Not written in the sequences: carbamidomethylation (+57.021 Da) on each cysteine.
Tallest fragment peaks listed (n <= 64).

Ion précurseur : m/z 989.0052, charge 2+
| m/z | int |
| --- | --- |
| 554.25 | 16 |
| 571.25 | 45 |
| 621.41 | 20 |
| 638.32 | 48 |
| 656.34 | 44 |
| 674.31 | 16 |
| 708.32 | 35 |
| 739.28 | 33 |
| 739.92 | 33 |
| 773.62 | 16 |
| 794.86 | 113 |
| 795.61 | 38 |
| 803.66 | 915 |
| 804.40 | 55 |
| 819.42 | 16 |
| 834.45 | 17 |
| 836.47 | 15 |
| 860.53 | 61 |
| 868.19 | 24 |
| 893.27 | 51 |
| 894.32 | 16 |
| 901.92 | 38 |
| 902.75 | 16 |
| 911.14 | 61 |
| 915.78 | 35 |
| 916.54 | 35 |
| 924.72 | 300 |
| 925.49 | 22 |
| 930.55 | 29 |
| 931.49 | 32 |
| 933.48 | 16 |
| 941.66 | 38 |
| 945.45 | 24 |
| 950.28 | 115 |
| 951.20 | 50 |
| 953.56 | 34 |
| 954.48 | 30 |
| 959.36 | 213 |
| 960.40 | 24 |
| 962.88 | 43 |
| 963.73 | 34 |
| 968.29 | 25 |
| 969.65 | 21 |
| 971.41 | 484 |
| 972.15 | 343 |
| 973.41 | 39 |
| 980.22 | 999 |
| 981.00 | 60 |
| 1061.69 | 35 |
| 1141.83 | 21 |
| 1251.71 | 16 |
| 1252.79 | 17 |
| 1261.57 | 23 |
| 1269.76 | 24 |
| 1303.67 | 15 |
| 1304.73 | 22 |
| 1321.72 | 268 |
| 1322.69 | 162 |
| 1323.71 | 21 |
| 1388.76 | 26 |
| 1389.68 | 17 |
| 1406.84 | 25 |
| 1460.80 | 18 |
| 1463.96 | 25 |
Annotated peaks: y5 = 571.25; b5-H2O = 638.32; b5 = 656.34; y6 = 708.32; y14-NH3++ or y14-H2O++ = 794.86; y14++ = 803.66; y7 = 836.47; b7 = 916.54; y16++ = 924.72; a8 = 959.36; y9-NH3 = 973.41; prec-H2O++ = 980.22; y10 = 1061.69; b11 = 1269.76; y12 = 1321.72; y12 13C = 1322.69; b12-H2O = 1388.76; b12 = 1406.84
Top candidate: ELEKRPYAPGQHGPNQR
P(correct): 99%
Modifications: none; Elemental formula: C85H133N29O26; Theoretical neutral mass: 1975.9977 Da; Precursor mass error: -0.9 ppm; Share of listed intensity explained: 61%; Bonds covered: 7 of 16; Taxon: Staphylococcus aureus; Observed mass: 1975.996 Da; Order taken from the database: L2-E3, K4-R5, P6-Y7, A8-G10, G13-R17

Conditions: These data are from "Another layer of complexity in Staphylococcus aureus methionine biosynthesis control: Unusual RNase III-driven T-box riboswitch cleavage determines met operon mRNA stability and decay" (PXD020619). The sample was taken from Staphylococcus aureus subsp. aureus str. Newman. Enzyme used for proteolysis: trypsin. Fragmentation = CID. Fragment masses are of low resolution, good to about 0.5 m/z.